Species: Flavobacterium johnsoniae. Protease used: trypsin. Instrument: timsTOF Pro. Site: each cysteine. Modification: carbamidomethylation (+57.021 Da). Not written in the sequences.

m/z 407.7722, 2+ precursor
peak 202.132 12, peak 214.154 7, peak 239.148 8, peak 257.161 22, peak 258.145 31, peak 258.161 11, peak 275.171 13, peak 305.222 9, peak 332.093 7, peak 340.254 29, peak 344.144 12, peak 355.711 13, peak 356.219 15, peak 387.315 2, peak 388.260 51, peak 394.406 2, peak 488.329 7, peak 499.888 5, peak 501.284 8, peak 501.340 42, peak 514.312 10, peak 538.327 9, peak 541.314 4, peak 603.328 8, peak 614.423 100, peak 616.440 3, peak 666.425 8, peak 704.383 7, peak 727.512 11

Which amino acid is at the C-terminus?
Lysine [K].

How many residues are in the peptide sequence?
It contains 7 residues.

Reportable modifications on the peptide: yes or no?
No, there is none to report.

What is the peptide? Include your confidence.
1. SLLLLQK - 99%

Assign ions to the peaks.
[(257.161, "y2-H2O"), (258.145, "y2-NH3"), (275.171, "y2"), (388.260, "y3"), (501.340, "y4"), (614.423, "y5"), (727.512, "y6")]